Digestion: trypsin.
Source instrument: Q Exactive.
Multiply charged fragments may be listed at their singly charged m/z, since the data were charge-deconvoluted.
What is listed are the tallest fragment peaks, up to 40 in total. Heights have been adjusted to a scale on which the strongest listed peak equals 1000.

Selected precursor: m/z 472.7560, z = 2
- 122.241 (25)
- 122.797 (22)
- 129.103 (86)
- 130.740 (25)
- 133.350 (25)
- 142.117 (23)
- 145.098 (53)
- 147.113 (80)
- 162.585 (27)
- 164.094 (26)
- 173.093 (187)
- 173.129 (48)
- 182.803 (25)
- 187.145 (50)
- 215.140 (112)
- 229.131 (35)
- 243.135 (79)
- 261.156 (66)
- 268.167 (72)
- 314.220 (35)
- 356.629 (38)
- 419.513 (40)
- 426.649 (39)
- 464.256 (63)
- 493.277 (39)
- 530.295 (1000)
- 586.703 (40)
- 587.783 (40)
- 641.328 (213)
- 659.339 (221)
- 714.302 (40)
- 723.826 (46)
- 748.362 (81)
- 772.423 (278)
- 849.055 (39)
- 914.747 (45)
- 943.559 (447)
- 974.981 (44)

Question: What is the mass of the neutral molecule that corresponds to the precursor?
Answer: 943.497 Da [(m/z − 1.00728) × 2].

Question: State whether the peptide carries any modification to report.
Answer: None to report.

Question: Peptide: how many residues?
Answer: 9 residues.

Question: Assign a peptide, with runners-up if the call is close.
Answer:
#1 ATIEPTANK (near certain)

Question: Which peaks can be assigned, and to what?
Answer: 129.103 y1-H2O+ | 145.098 a2+ | 147.113 y1+ | 173.093 b2+ | 187.145 int TI-CO | 215.140 int TI | 243.135 int IE | 261.156 y2+ | 268.167 b3-H2O+ | 530.295 y5+ | 641.328 y6-H2O+ | 659.339 y6+ | 772.423 y7+

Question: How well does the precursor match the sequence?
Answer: m/z calculated: 472.7560. Resulting error: 0.0 ppm.

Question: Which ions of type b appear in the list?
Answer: b2.

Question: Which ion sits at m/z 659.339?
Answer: The ion y6+ gives the peak at m/z 659.339; it corresponds to the last 6 residues (EPTANK), charge 1+.